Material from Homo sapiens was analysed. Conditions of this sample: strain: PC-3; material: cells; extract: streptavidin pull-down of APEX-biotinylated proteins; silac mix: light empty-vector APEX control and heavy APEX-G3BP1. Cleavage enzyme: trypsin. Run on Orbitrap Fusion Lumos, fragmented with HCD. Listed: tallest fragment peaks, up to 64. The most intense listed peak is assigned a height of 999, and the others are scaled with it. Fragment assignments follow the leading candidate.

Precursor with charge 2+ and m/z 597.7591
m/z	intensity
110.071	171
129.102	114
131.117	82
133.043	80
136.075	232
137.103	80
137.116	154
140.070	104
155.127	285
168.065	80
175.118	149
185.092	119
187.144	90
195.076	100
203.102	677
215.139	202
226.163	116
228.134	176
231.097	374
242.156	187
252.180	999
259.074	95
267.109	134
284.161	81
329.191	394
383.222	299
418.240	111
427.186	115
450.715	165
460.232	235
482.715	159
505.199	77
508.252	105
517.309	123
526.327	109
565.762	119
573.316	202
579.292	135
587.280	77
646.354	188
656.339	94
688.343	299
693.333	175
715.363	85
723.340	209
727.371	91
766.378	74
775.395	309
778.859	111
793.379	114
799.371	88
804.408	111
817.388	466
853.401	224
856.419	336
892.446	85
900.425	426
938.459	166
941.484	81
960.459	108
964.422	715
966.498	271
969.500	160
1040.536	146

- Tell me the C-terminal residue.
  That is lysine (K).

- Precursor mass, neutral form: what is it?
  Neutral mass = 2 × (m/z − 1.00728) = 1193.504 Da.

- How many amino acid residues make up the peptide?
  It contains 10 residues.

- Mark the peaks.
  - 155.127: y1 +K(+8)
- 242.156: y2 +S
- 329.191: y3 +S
- 460.232: y4 +M
- 573.316: y5 +L
- 688.343: y6 +D
- 817.388: y7 +E
- 964.422: y8 +M(ox)
- 482.715: y8^2+
- 231.097: b2 +TE
- 137.116: y1-H2O
- 799.371: y7-H2O
- 900.425: y8-CH4SO
- 450.715: y8-CH4SO^2+
- 203.102: a2
- 565.762: p-CH4SO^2+
- 505.199: internal M(ox)EDL

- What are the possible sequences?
  TEM(ox)EDLMSSK(+8) - 99%

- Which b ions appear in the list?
  b2.